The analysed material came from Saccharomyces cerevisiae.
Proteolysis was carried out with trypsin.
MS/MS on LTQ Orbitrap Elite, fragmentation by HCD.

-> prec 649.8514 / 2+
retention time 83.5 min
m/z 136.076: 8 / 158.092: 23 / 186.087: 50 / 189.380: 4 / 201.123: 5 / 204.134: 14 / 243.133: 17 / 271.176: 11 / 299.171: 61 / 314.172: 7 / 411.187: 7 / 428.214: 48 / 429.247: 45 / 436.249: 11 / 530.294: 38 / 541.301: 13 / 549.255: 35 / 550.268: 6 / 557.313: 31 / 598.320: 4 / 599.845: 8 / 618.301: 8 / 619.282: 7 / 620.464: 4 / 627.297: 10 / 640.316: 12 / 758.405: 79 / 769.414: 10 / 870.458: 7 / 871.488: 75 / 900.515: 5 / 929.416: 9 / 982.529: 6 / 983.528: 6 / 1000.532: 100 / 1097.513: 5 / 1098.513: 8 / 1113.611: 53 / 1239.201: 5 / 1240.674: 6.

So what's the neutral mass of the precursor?
Evaluating 2 × (m/z − 1.00728) gives 1297.688 Da.

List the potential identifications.
1) NALEIK[Succinyl]TPQGK [fairly high, 90%]

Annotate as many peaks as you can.
204.134 y2, 429.247 y4, 530.294 y5, 758.405 y6, 871.488 y7, 436.249 y7++, 1000.532 y8, 1113.611 y9, 557.313 y9++, 186.087 b2, 299.171 b3, 428.214 b4, 541.301 b5, 769.414 b6, 870.458 b7, 982.529 y8-H2O, 411.187 b4-NH3, 158.092 a2, 271.176 a3, 243.133 internal LE, 314.172 internal ALE, 983.528 y8-H2O iso1

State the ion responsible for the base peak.
m/z 1000.532: y8, the last 8 residues (EIKTPQGK), charge 1+.

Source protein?
ATP synthase subunit beta, mitochondrial (ATP2, P00830), residues 68 to 78.